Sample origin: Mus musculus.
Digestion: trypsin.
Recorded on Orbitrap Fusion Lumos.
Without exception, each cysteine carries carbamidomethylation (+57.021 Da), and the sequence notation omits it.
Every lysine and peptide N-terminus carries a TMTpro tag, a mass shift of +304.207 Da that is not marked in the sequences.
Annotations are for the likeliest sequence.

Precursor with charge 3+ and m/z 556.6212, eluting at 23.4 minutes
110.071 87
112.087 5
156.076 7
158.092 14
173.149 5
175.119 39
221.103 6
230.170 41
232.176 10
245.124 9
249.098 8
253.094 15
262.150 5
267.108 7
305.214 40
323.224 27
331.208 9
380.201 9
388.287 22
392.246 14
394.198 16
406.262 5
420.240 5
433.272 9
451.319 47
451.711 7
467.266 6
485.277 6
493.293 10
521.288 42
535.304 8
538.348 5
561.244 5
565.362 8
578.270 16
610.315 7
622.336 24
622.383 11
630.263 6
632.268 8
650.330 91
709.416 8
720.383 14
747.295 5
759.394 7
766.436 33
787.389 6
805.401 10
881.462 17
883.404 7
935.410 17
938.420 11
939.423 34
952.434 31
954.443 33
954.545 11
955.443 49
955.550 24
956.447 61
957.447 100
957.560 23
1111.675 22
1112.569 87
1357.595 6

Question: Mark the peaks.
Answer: 451.319 -> y1 +K; 565.362 -> y2 +N; 622.383 -> y3 +G; 709.416 -> y4 +S; 766.436 -> y5 +G; 881.462 -> y6 +N(+0.98); 392.246 -> b1 +S; 521.288 -> b2 +E; 650.330 -> b3 +E; 787.389 -> b4 +H; 394.198 -> b4++; 451.711 -> b5++ +N(+0.98); 493.293 -> a2; 622.336 -> a3; 759.394 -> a4; 110.071 -> H immonium; 305.214 -> whole tag

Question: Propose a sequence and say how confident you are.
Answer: SEEHN(+0.98)GSGNK, probability 0.99

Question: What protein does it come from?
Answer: E3 ubiquitin/ISG15 ligase TRIM25 (Trim25, Q61510), residues 358 to 367.

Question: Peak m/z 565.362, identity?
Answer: At m/z 565.362: y2, corresponding to the last 2 residues (NK), charge 1+.